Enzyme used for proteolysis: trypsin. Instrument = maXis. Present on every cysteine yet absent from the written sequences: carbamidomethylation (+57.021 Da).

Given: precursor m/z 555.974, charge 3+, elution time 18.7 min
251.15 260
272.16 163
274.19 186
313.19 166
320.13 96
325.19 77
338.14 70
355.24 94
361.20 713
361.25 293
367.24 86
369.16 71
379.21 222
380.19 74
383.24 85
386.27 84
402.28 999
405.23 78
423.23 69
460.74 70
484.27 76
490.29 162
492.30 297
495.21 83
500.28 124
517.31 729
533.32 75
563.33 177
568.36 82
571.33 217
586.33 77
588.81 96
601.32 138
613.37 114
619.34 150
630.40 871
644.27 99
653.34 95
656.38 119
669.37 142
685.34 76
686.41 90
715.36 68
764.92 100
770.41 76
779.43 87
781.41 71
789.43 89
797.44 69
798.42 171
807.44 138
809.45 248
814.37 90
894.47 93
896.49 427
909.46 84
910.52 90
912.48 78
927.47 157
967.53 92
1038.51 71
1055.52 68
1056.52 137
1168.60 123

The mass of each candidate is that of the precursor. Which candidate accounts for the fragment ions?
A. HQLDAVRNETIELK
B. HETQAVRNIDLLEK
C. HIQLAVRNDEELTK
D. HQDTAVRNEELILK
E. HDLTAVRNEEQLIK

Option C: HIQLAVRNDEELTK. Matched b and y ions by option: 2 for A, 1 for B, 10 for C, 1 for D and 1 for E.

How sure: 0.99
Peaks accounted for: {"y_3": 361.25, "y_4": 490.29, "y_5": 619.34, "y_13^2": 764.92, "b_2": 251.15, "b_3": 379.21, "b_4": 492.30, "b_5": 563.33, "b_10^2": 588.81, "b_11^2": 653.34, "y_5-H2O": 601.32, "b_3-H2O": 361.20, "IQL internal": 355.24}